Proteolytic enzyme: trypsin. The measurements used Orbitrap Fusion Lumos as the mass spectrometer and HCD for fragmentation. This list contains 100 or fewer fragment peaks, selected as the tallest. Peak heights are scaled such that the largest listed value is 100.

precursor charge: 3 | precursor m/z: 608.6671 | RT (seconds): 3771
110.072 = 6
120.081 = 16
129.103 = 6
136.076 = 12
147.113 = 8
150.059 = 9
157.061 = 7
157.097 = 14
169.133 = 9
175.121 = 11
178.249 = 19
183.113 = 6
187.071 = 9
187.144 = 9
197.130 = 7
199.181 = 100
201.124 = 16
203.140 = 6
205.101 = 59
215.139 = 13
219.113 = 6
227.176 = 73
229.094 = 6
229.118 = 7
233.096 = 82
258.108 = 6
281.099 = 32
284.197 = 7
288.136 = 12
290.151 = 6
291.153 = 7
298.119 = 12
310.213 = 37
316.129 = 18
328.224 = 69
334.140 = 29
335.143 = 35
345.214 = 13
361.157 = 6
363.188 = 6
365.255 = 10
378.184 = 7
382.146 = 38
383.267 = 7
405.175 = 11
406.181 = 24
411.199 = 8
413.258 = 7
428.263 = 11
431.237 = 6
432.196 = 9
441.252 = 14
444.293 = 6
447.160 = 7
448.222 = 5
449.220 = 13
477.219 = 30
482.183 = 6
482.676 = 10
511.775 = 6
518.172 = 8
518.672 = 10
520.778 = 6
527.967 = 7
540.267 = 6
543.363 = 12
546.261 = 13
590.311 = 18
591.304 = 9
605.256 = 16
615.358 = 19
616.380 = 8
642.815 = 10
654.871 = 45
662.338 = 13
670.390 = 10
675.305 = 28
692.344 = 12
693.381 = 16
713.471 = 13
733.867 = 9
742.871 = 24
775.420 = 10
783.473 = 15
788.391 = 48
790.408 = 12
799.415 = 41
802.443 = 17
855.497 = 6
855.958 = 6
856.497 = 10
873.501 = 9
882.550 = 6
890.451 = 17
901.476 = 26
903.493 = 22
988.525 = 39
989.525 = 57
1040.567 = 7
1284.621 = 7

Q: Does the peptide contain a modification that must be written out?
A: No.

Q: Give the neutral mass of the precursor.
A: 1822.979 Da, found by subtracting 1.00728 from the m/z and multiplying the difference by 3.

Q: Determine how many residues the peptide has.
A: Number of residues: 17.

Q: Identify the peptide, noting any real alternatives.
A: LLLTVDEHTGEAGLVTR (prob. 99%)

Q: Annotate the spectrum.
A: imm(H) 110.072, y1 175.121, a2 199.181, b2 227.176, int(GEA) 258.108, int(LLT-H2O) 310.213, int(LLT) 328.224, b9(2+) 511.775, y10(2+) 520.778, y6 616.380, y12(2+) 642.815, y13(2+) 692.344, y14-H2O(2+) 733.867, y14(2+) 742.871, y15-H2O(2+) 790.408, y15(2+) 799.415, y8 802.443, y16(2+) 855.958, y9 903.493, y12 1284.621

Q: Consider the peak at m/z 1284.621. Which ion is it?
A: Peak at m/z 1284.621, assigned y12: the last 12 residues (DEHTGEAGLVTR), charge 1+.

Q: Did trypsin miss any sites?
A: No, none.